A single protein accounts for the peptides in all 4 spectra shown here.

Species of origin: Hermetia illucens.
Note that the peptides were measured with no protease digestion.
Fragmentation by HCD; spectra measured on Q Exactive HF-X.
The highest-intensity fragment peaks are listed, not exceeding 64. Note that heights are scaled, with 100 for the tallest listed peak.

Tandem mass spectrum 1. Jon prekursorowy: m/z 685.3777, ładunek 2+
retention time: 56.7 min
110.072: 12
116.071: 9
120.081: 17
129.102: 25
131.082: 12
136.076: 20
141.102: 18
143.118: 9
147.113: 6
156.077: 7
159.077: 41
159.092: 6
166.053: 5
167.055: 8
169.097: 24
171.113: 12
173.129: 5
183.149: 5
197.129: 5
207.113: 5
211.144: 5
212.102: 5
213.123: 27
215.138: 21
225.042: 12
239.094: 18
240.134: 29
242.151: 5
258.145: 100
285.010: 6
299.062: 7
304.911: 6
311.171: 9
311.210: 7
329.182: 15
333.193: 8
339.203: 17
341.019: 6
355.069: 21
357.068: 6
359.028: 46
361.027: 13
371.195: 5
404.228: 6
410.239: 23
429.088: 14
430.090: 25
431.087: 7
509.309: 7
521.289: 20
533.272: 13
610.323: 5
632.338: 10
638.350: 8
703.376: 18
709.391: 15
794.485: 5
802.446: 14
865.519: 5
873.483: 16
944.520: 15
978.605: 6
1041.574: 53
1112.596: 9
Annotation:
258.145 → b_3
1041.574 → y_10
159.077 → b_2
240.134 → b_3-H2O
129.102 → y_1-H2O
169.097 → AP internal
410.239 → PAAVA internal
521.289 → y_10^2
703.376 → y_6
141.102 → AP-CO internal
339.203 → AVAP internal
873.483 → y_8
329.182 → b_4
944.520 → y_9
802.446 → y_7
533.272 → y_4
131.082 → a_2
171.113 → AV internal
632.338 → y_5
311.171 → b_4-H2O
143.118 → AV-CO internal
333.193 → y_2
509.309 → PAAVAV internal
404.228 → y_3
159.092 → immonium W
147.113 → y_1
371.195 → AVEA internal
242.151 → AVA internal
Match: SAVAPAAVAVEAWK [secure]

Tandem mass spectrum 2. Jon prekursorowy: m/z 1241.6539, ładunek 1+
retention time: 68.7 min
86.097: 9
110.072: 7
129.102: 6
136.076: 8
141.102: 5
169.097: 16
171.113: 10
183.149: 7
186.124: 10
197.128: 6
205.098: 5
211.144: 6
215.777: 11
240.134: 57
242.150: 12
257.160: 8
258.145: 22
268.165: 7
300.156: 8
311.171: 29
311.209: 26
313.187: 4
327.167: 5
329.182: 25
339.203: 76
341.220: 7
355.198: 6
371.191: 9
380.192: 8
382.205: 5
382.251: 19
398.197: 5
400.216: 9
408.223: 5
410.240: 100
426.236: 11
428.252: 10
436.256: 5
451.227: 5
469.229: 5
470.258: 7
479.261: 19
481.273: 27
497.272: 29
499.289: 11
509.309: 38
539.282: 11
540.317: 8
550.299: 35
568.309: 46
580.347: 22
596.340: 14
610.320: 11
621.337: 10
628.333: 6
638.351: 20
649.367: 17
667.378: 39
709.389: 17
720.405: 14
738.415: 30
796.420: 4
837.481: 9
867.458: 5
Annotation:
410.240 → PAAVA internal
339.203 → AVAP internal
240.134 → APA internal
568.309 → b_7
667.378 → b_8
509.309 → PAAVAV internal
550.299 → b_7-H2O
738.415 → b_9
311.171 → APAA internal
497.272 → b_6
329.182 → b_4
258.145 → b_3
479.261 → b_6-H2O
649.367 → b_8-H2O
720.405 → b_9-H2O
242.150 → AVA internal
426.236 → b_5
371.191 → AVEA internal
837.481 → b_10
300.156 → AVE internal
540.317 → a_7
268.165 → VAP internal
341.220 → AVAV internal
205.098 → y_1
313.187 → AAVA internal
Match: SAVAPAAVAVEAW [secure]

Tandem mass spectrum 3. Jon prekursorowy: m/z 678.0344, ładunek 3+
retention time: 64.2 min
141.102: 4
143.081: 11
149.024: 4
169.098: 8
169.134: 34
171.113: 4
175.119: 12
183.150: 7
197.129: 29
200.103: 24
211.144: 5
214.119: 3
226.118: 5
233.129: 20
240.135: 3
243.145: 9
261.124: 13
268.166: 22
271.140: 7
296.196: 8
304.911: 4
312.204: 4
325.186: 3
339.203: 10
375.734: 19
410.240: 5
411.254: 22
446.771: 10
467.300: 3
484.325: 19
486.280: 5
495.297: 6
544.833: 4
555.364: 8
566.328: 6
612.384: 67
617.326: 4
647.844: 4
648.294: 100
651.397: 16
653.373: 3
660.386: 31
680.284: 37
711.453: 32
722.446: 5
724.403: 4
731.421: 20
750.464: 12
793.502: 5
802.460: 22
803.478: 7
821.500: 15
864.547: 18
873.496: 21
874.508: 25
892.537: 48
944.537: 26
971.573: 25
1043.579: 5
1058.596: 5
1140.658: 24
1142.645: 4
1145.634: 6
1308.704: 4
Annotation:
612.384 → y_6
711.453 → y_7
874.508 → y_8
971.573 → y_9
200.103 → b_3
268.166 → APV internal
484.325 → y_4
175.119 → y_1
143.081 → b_2
339.203 → GAPL internal
243.145 → a_4
296.196 → PVV internal
555.364 → y_5
271.140 → b_4
566.328 → b_7
1145.634 → y_11
226.118 → GAP internal
1058.596 → y_10
486.280 → y_9^2
617.326 → PVVSAY internal
724.403 → b_9
1308.704 → y_12
653.373 → b_8
325.186 → GAPV internal
467.300 → y_4-NH3
Match: AAGAPVVSAYSSPYVGAPLVR [secure]

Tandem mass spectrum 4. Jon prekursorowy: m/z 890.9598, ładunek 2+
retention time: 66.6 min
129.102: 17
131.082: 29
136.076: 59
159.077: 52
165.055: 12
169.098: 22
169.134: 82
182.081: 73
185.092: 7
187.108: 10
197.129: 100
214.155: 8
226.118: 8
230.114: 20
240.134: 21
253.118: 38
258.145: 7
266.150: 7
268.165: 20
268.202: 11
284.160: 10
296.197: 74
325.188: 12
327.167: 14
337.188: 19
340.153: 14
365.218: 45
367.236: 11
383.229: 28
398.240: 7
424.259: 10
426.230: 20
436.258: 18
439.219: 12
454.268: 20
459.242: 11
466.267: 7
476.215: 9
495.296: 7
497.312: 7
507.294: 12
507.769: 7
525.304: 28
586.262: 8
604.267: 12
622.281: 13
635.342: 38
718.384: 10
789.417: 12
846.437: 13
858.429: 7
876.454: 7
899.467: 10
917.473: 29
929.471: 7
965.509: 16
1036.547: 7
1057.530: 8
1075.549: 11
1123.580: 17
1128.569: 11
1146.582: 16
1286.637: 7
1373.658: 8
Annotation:
296.197 → PVV internal
182.081 → y_1
136.076 → immonium Y
159.077 → b_2
253.118 → y_2
635.342 → y_6
131.082 → a_2
383.229 → PVVS internal
525.304 → b_6
240.134 → AAP internal
454.268 → PVVSA internal
230.114 → b_3
268.165 → APV internal
1146.582 → b_13
340.153 → y_3
327.167 → b_4
325.188 → GAPV internal
439.219 → y_4
507.294 → b_6-H2O
1128.569 → b_13-H2O
367.236 → APVV internal
1075.549 → b_12
226.118 → GAP internal
1057.530 → b_12-H2O
929.471 → b_10-H2O
876.454 → b_9
858.429 → b_9-H2O
497.312 → a_6
258.145 → VSA internal
Match: SAAPVVSTYAAGAPVVSAY [secure]

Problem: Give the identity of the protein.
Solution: Cuticle protein 16.5 (HERILL_LOCUS4692, A0A7R8UJA8).

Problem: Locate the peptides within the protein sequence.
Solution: SAAPVVSTYAAGAPVVSAY (39-57), AAGAPVVSAYSSPYVGAPLVR (48-68), SAVAPAAVAVEAW (104-116), SAVAPAAVAVEAWK (104-117).

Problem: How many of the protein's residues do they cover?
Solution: Sequence coverage: 44/122 residues, 36%.